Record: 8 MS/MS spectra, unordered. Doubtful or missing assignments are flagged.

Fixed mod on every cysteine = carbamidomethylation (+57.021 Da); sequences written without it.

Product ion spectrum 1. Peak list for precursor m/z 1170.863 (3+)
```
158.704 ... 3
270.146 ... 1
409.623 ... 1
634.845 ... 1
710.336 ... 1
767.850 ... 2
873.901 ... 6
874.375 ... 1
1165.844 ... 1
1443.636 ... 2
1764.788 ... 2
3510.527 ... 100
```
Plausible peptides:
1. [Acetyl]-AGVEEVAASGSHLNGDLDPDDREEGAASTAEEAAK (prob. 60%)
Matched peaks:
```
158.704 ... 3 <none>
270.146 ... 1 <b_3>
409.623 ... 1 <none>
634.845 ... 1 <none>
710.336 ... 1 <y_14(2+)>
767.850 ... 2 <y_15(2+)>
873.901 ... 6 <y_17(2+)>
874.375 ... 1 <b_18-NH3(2+)>
1165.844 ... 1 <none>
1443.636 ... 2 <none>
1764.788 ... 2 <b_18>
3510.527 ... 100 <none>
```

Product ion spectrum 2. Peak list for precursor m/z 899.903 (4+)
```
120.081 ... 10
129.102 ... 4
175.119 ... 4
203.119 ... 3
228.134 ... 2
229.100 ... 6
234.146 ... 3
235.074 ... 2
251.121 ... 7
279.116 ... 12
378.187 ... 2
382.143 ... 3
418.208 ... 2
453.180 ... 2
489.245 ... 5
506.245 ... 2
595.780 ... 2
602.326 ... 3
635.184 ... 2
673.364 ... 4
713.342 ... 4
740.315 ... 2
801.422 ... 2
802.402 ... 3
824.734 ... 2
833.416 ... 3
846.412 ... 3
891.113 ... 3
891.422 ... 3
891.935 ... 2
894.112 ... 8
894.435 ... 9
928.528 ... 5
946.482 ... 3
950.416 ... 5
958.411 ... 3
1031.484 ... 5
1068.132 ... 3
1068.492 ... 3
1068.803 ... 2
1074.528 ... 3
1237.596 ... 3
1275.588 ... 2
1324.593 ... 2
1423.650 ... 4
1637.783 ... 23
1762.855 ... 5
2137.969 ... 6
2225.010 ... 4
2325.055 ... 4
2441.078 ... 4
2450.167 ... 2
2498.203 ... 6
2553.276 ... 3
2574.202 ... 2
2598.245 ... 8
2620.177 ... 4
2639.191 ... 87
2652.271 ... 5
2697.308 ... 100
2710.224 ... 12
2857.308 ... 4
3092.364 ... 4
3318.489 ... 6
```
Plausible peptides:
1. FMVQSM[Oxidation]FAPTDTSDMEAVWKEAKPEDLM[Oxidation]DSK (prob. 90%)
Matched peaks:
```
120.081 ... 10 <imm(F)>
129.102 ... 4 <y_1-H2O>
175.119 ... 4 <none>
203.119 ... 3 <none>
228.134 ... 2 <none>
229.100 ... 6 <none>
234.146 ... 3 <y_2>
235.074 ... 2 <none>
251.121 ... 7 <a_2>
279.116 ... 12 <b_2>
378.187 ... 2 <b_3>
382.143 ... 3 <internal-SM[Oxidation]F>
418.208 ... 2 <none>
453.180 ... 2 <internal-SM[Oxidation]FA>
489.245 ... 5 <none>
506.245 ... 2 <b_4>
595.780 ... 2 <none>
602.326 ... 3 <none>
635.184 ... 2 <none>
673.364 ... 4 <none>
713.342 ... 4 <y_18(3+)>
740.315 ... 2 <b_6>
801.422 ... 2 <none>
802.402 ... 3 <none>
824.734 ... 2 <none>
833.416 ... 3 <none>
846.412 ... 3 <y_14(2+)>
891.113 ... 3 <none>
891.422 ... 3 <none>
891.935 ... 2 <none>
894.112 ... 8 <none>
894.435 ... 9 <none>
928.528 ... 5 <none>
946.482 ... 3 <none>
950.416 ... 5 <y_8>
958.411 ... 3 <b_8>
1031.484 ... 5 <none>
1068.132 ... 3 <none>
1068.492 ... 3 <none>
1068.803 ... 2 <none>
1074.528 ... 3 <none>
1237.596 ... 3 <none>
1275.588 ... 2 <none>
1324.593 ... 2 <none>
1423.650 ... 4 <none>
1637.783 ... 23 <none>
1762.855 ... 5 <y_15>
2137.969 ... 6 <y_18>
2225.010 ... 4 <y_19>
2325.055 ... 4 <none>
2441.078 ... 4 <y_21>
2450.167 ... 2 <none>
2498.203 ... 6 <none>
2553.276 ... 3 <none>
2574.202 ... 2 <none>
2598.245 ... 8 <none>
2620.177 ... 4 <none>
2639.191 ... 87 <y_23>
2652.271 ... 5 <none>
2697.308 ... 100 <none>
2710.224 ... 12 <y_24>
2857.308 ... 4 <y_25>
3092.364 ... 4 <none>
3318.489 ... 6 <y_29>
```

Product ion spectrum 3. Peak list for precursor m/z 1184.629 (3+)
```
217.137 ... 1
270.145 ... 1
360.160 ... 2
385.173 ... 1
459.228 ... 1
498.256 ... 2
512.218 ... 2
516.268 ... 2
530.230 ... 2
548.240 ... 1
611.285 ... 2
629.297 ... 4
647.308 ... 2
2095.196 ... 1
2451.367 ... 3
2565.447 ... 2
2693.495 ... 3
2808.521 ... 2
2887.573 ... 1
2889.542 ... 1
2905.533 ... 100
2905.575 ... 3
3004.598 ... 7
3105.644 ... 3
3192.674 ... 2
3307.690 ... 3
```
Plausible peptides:
1. LMDSTVPDEIQEVVIETLSVGATMLLPPLRER (prob. 90%)
Matched peaks:
```
217.137 ... 1 <a_2>
270.145 ... 1 <none>
360.160 ... 2 <b_3>
385.173 ... 1 <none>
459.228 ... 1 <none>
498.256 ... 2 <none>
512.218 ... 2 <none>
516.268 ... 2 <none>
530.230 ... 2 <b_5-H2O>
548.240 ... 1 <b_5>
611.285 ... 2 <none>
629.297 ... 4 <b_6-H2O>
647.308 ... 2 <b_6>
2095.196 ... 1 <y_19>
2451.367 ... 3 <y_22>
2565.447 ... 2 <none>
2693.495 ... 3 <y_24>
2808.521 ... 2 <y_25>
2887.573 ... 1 <y_26-H2O>
2889.542 ... 1 <none>
2905.533 ... 100 <none>
2905.575 ... 3 <y_26>
3004.598 ... 7 <none>
3105.644 ... 3 <none>
3192.674 ... 2 <none>
3307.690 ... 3 <none>
```

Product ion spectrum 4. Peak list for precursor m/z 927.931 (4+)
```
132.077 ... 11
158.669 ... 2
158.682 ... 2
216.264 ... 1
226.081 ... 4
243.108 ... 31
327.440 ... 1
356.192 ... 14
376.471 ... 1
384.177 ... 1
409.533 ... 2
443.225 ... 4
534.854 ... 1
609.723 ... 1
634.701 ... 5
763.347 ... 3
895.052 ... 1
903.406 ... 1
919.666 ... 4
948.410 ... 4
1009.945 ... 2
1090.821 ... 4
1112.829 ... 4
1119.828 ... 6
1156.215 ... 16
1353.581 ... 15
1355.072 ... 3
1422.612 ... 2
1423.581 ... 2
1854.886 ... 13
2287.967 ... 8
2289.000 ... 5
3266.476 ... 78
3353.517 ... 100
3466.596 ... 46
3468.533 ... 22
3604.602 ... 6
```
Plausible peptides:
1. NQLSPVNIHPSYAPSSPSSSNSGSYKGSDCSPIMR (prob. 60%)
Matched peaks:
```
132.077 ... 11 <none>
158.669 ... 2 <none>
158.682 ... 2 <none>
216.264 ... 1 <none>
226.081 ... 4 <b_2-NH3>
243.108 ... 31 <b_2>
327.440 ... 1 <none>
356.192 ... 14 <b_3>
376.471 ... 1 <none>
384.177 ... 1 <y_10(3+)>
409.533 ... 2 <none>
443.225 ... 4 <b_4>
534.854 ... 1 <none>
609.723 ... 1 <none>
634.701 ... 5 <none>
763.347 ... 3 <y_6>
895.052 ... 1 <none>
903.406 ... 1 <none>
919.666 ... 4 <none>
948.410 ... 4 <y_27(3+)>
1009.945 ... 2 <none>
1090.821 ... 4 <none>
1112.829 ... 4 <none>
1119.828 ... 6 <none>
1156.215 ... 16 <y_33(3+)>
1353.581 ... 15 <y_26(2+)>
1355.072 ... 3 <none>
1422.612 ... 2 <none>
1423.581 ... 2 <none>
1854.886 ... 13 <none>
2287.967 ... 8 <y_22>
2289.000 ... 5 <none>
3266.476 ... 78 <y_31>
3353.517 ... 100 <y_32>
3466.596 ... 46 <y_33>
3468.533 ... 22 <none>
3604.602 ... 6 <none>
```

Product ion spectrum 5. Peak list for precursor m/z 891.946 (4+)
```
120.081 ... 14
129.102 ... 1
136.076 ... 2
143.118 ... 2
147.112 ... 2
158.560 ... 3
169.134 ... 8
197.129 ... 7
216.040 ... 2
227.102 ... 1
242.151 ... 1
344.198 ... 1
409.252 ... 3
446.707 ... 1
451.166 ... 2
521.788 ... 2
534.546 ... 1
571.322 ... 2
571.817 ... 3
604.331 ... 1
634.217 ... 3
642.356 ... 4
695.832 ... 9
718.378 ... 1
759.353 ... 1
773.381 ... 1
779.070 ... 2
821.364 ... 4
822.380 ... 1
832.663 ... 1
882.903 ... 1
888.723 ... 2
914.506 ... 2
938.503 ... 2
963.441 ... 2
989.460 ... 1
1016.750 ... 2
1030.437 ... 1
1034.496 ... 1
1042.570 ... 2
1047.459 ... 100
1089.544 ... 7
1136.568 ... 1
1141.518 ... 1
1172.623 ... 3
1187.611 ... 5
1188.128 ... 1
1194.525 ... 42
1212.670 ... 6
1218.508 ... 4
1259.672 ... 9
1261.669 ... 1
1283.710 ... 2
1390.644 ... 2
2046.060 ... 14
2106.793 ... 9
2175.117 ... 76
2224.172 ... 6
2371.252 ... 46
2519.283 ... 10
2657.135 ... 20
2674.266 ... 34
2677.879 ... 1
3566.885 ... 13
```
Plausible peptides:
1. GIYLRDPVQVAAPSDHGVGIEPVFPENTENSEK (prob. 90%)
Matched peaks:
```
120.081 ... 14 <imm(F)>
129.102 ... 1 <y_1-H2O>
136.076 ... 2 <imm(Y)>
143.118 ... 2 <a_2>
147.112 ... 2 <y_1>
158.560 ... 3 <none>
169.134 ... 8 <internal-PV-CO>
197.129 ... 7 <internal-PV>
216.040 ... 2 <none>
227.102 ... 1 <internal-EP>
242.151 ... 1 <internal-VAA>
344.198 ... 1 <internal-PVF>
409.252 ... 3 <none>
446.707 ... 1 <none>
451.166 ... 2 <none>
521.788 ... 2 <b_9(2+)>
534.546 ... 1 <none>
571.322 ... 2 <b_10(2+)>
571.817 ... 3 <none>
604.331 ... 1 <none>
634.217 ... 3 <none>
642.356 ... 4 <b_12(2+)>
695.832 ... 9 <y_12(2+)>
718.378 ... 1 <b_6>
759.353 ... 1 <none>
773.381 ... 1 <none>
779.070 ... 2 <none>
821.364 ... 4 <y_7>
822.380 ... 1 <none>
832.663 ... 1 <none>
882.903 ... 1 <none>
888.723 ... 2 <none>
914.506 ... 2 <b_8>
938.503 ... 2 <b_18(2+)>
963.441 ... 2 <none>
989.460 ... 1 <none>
1016.750 ... 2 <none>
1030.437 ... 1 <y_9-NH3>
1034.496 ... 1 <none>
1042.570 ... 2 <b_9>
1047.459 ... 100 <y_9>
1089.544 ... 7 <none>
1136.568 ... 1 <b_22(2+)>
1141.518 ... 1 <y_21(2+)>
1172.623 ... 3 <none>
1187.611 ... 5 <none>
1188.128 ... 1 <none>
1194.525 ... 42 <y_10>
1212.670 ... 6 <b_11>
1218.508 ... 4 <none>
1259.672 ... 9 <b_24(2+)>
1261.669 ... 1 <none>
1283.710 ... 2 <b_12>
1390.644 ... 2 <y_12>
2046.060 ... 14 <b_20>
2106.793 ... 9 <none>
2175.117 ... 76 <b_21>
2224.172 ... 6 <none>
2371.252 ... 46 <b_23>
2519.283 ... 10 <none>
2657.135 ... 20 <none>
2674.266 ... 34 <none>
2677.879 ... 1 <none>
3566.885 ... 13 <none>
```

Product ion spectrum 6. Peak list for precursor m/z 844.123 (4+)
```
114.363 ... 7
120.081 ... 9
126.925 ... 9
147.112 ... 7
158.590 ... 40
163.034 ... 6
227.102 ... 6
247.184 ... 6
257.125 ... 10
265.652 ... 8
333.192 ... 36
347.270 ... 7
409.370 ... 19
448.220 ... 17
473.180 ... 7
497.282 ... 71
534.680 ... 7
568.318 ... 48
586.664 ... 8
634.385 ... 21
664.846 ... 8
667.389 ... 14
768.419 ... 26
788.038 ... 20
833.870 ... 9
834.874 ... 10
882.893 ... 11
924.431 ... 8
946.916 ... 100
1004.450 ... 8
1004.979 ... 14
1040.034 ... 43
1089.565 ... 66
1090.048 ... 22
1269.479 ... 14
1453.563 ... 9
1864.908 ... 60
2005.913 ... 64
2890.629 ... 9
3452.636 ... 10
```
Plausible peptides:
1. MKSEPDKADPFSFEGPEIVDCDGCTIDWK (prob. 90%)
Matched peaks:
```
114.363 ... 7 <none>
120.081 ... 9 <imm(F)>
126.925 ... 9 <none>
147.112 ... 7 <y_1>
158.590 ... 40 <none>
163.034 ... 6 <none>
227.102 ... 6 <none>
247.184 ... 6 <none>
257.125 ... 10 <none>
265.652 ... 8 <none>
333.192 ... 36 <y_2>
347.270 ... 7 <none>
409.370 ... 19 <none>
448.220 ... 17 <y_3>
473.180 ... 7 <none>
497.282 ... 71 <none>
534.680 ... 7 <none>
568.318 ... 48 <none>
586.664 ... 8 <none>
634.385 ... 21 <none>
664.846 ... 8 <none>
667.389 ... 14 <none>
768.419 ... 26 <none>
788.038 ... 20 <none>
833.870 ... 9 <b_15(2+)>
834.874 ... 10 <none>
882.893 ... 11 <none>
924.431 ... 8 <none>
946.916 ... 100 <b_17(2+)>
1004.450 ... 8 <none>
1004.979 ... 14 <none>
1040.034 ... 43 <none>
1089.565 ... 66 <none>
1090.048 ... 22 <none>
1269.479 ... 14 <y_10>
1453.563 ... 9 <none>
1864.908 ... 60 <none>
2005.913 ... 64 <b_18>
2890.629 ... 9 <none>
3452.636 ... 10 <none>
```

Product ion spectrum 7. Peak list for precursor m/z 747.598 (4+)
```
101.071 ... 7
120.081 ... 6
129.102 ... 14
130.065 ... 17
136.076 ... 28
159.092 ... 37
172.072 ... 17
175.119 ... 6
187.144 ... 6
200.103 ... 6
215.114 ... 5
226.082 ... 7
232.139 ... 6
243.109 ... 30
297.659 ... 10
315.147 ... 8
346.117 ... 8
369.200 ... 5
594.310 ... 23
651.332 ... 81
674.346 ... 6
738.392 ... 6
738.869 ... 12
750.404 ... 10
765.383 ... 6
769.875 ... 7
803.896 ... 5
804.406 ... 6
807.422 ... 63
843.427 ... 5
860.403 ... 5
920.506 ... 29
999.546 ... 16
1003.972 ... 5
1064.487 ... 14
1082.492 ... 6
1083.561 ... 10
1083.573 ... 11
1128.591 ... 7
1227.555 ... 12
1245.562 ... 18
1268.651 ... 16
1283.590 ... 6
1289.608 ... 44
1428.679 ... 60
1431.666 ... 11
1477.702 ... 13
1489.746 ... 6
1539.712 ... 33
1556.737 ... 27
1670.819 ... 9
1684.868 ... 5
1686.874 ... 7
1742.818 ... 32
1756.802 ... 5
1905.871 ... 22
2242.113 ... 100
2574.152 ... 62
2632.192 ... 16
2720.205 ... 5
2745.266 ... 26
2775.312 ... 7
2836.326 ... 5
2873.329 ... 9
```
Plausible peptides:
1. NGALSTHNWTYWQCGQYLGVGPGAHGR (prob. 99%)
Matched peaks:
```
101.071 ... 7 <imm(Q)>
120.081 ... 6 <none>
129.102 ... 14 <none>
130.065 ... 17 <none>
136.076 ... 28 <imm(Y)>
159.092 ... 37 <imm(W)>
172.072 ... 17 <b_2>
175.119 ... 6 <y_1>
187.144 ... 6 <none>
200.103 ... 6 <none>
215.114 ... 5 <a_3>
226.082 ... 7 <b_3-NH3>
232.139 ... 6 <y_2>
243.109 ... 30 <b_3>
297.659 ... 10 <y_6(2+)>
315.147 ... 8 <internal-WQ>
346.117 ... 8 <internal-QCG>
369.200 ... 5 <y_3>
594.310 ... 23 <y_6>
651.332 ... 81 <y_7>
674.346 ... 6 <none>
738.392 ... 6 <none>
738.869 ... 12 <none>
750.404 ... 10 <y_8>
765.383 ... 6 <none>
769.875 ... 7 <none>
803.896 ... 5 <none>
804.406 ... 6 <none>
807.422 ... 63 <y_9>
843.427 ... 5 <none>
860.403 ... 5 <none>
920.506 ... 29 <y_10>
999.546 ... 16 <none>
1003.972 ... 5 <y_18(2+)>
1064.487 ... 14 <b_10-H2O>
1082.492 ... 6 <b_10>
1083.561 ... 10 <none>
1083.573 ... 11 <y_11>
1128.591 ... 7 <none>
1227.555 ... 12 <b_11-H2O>
1245.562 ... 18 <b_11>
1268.651 ... 16 <y_13>
1283.590 ... 6 <none>
1289.608 ... 44 <none>
1428.679 ... 60 <y_14>
1431.666 ... 11 <none>
1477.702 ... 13 <none>
1489.746 ... 6 <none>
1539.712 ... 33 <y_15-NH3>
1556.737 ... 27 <y_15>
1670.819 ... 9 <none>
1684.868 ... 5 <none>
1686.874 ... 7 <none>
1742.818 ... 32 <y_16>
1756.802 ... 5 <none>
1905.871 ... 22 <y_17>
2242.113 ... 100 <none>
2574.152 ... 62 <none>
2632.192 ... 16 <y_23>
2720.205 ... 5 <none>
2745.266 ... 26 <y_24>
2775.312 ... 7 <none>
2836.326 ... 5 <none>
2873.329 ... 9 <y_26>
```

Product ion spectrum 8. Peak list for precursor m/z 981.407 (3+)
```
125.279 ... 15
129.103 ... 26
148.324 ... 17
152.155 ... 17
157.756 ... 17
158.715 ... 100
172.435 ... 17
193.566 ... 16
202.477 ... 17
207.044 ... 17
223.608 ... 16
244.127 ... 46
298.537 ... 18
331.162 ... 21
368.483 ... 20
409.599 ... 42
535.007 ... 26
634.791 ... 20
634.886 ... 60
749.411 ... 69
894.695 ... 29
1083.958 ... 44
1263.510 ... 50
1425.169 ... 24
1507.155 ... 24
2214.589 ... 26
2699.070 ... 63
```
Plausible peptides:
1. SGVSSDNEDDDDEEDGNYLHPSLFASK (prob. 60%)
Matched peaks:
```
125.279 ... 15 <none>
129.103 ... 26 <y_1-H2O>
148.324 ... 17 <none>
152.155 ... 17 <none>
157.756 ... 17 <none>
158.715 ... 100 <none>
172.435 ... 17 <none>
193.566 ... 16 <none>
202.477 ... 17 <none>
207.044 ... 17 <none>
223.608 ... 16 <none>
244.127 ... 46 <b_3>
298.537 ... 18 <none>
331.162 ... 21 <b_4>
368.483 ... 20 <none>
409.599 ... 42 <none>
535.007 ... 26 <none>
634.791 ... 20 <none>
634.886 ... 60 <none>
749.411 ... 69 <y_7>
894.695 ... 29 <none>
1083.958 ... 44 <y_19(2+)>
1263.510 ... 50 <none>
1425.169 ... 24 <none>
1507.155 ... 24 <none>
2214.589 ... 26 <none>
2699.070 ... 63 <y_24>
```

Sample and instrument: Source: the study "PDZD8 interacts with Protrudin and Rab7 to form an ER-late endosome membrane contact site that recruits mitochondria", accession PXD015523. Source organism: Homo sapiens. Digestion of the proteins employed trypsin. Tandem mass spectra were obtained on Q Exactive Plus. Note that fragments of known charge are reported as if singly charged.